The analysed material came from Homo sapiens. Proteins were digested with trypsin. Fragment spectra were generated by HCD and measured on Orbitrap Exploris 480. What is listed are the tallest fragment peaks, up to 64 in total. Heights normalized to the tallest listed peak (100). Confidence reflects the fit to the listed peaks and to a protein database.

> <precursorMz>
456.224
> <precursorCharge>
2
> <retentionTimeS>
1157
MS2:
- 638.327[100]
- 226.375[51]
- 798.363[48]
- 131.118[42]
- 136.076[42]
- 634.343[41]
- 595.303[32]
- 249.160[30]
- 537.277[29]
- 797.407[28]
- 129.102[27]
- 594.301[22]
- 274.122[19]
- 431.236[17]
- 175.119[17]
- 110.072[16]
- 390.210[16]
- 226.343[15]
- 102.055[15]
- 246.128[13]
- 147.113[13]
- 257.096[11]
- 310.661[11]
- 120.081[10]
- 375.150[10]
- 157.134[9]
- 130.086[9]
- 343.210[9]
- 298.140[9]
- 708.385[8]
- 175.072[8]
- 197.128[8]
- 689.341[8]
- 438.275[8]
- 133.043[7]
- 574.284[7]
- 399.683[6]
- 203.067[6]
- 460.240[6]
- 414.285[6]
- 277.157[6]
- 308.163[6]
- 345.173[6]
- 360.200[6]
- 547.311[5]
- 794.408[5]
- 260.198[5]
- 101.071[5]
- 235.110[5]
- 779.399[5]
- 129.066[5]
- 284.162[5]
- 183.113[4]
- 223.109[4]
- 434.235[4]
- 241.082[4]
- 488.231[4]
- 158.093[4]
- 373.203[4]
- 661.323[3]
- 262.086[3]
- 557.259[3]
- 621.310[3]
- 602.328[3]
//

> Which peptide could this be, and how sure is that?
LC(cam)TFSQR - 98%

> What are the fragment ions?
imm(Q)	101.071
imm(F)	120.081
imm(C(cam))	133.043
y1-NH3	158.093
y1	175.119
a2	246.128
b2	274.122
y5-H2O^2	310.661
y3	390.210
y6^2	399.683
y4	537.277
y5	638.327
y6	798.363

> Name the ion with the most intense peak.
m/z 638.327 is identified as y5, representing the last 5 residues (TFSQR), charge 1+.

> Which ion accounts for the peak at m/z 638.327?
m/z 638.327 corresponds to y5, i.e. the last 5 residues (TFSQR), charge 1+.